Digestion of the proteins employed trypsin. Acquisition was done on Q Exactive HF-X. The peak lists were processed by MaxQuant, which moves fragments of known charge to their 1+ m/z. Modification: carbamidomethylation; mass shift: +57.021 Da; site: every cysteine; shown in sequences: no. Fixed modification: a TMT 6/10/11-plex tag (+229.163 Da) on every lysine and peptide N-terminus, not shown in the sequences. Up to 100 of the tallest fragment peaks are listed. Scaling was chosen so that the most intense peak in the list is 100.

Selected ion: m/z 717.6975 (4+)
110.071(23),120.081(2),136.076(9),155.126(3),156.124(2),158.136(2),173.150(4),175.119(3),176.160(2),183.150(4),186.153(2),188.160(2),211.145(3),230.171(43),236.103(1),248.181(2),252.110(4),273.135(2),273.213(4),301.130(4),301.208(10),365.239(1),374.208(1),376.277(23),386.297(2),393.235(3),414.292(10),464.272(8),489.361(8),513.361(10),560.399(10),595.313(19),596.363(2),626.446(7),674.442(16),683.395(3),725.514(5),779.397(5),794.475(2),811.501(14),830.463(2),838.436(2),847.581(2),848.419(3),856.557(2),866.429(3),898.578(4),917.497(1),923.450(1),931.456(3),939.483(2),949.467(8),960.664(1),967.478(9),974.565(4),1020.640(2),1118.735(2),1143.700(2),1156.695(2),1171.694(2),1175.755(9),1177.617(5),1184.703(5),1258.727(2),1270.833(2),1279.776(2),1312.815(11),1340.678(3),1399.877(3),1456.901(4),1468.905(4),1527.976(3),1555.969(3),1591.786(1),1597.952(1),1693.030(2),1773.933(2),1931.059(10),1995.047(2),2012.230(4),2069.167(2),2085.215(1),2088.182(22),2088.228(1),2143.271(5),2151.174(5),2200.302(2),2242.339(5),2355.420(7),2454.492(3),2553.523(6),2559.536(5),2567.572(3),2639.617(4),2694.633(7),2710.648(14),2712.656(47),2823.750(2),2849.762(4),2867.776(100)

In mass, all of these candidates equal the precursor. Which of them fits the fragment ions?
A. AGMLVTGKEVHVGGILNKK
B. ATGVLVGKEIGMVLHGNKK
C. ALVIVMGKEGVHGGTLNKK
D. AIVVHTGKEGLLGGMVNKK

Option C.

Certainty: 99%
Ions assigned:
376.277,y1 +K
847.581,y3 +NK
960.664,y4 +L
1118.735,y6 +GT
1175.755,y7 +G
1312.815,y8 +H
1468.905,y10 +GV
1597.952,y11 +E
2012.230,y13 +GK
2143.271,y14 +M
2242.339,y15 +V
2355.420,y16 +I
2454.492,y17 +V
2567.572,y18 +L
301.208,b1 +A
414.292,b2 +L
513.361,b3 +V
626.446,b4 +I
725.514,b5 +V
856.557,b6 +M
1270.833,b8 +GK
1399.877,b9 +E
1456.901,b10 +G
1555.969,b11 +V
1693.030,b12 +H
273.213,a1
386.297,a2
1527.976,a11
2867.776,parent
252.110,internal-HGG
110.071,immonium H
230.171,intact tag